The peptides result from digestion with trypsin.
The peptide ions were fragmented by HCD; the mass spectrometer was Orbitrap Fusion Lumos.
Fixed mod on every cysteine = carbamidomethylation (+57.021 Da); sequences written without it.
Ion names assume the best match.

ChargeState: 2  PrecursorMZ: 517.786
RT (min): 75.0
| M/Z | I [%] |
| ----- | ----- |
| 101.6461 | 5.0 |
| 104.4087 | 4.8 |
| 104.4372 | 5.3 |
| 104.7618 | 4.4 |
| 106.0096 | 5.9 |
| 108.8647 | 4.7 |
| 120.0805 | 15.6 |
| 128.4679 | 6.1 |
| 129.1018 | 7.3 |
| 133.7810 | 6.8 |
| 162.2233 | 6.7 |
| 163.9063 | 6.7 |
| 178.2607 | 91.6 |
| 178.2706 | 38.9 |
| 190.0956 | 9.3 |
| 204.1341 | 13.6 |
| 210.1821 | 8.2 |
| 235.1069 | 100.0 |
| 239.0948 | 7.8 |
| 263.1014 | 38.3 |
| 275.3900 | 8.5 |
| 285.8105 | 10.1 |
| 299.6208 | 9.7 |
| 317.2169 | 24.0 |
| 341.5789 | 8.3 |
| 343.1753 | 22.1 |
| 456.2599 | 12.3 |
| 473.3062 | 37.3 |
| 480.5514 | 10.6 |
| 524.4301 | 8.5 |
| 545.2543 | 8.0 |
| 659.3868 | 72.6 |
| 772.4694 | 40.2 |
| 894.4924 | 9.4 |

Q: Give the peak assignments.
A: 120.0805 is imm(F); 129.1018 is y1-H2O; 204.1341 is y2; 235.1069 is a2; 263.1014 is b2; 317.2169 is y3; 343.1753 is int. WGV; 456.2599 is int. IWGV; 473.3062 is y5; 659.3868 is y6; 772.4694 is y7

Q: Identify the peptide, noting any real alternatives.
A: DFIWGVIGK
Estimated probability: 0.99

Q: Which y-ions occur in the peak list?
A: y2, y3, y5, y6 and y7.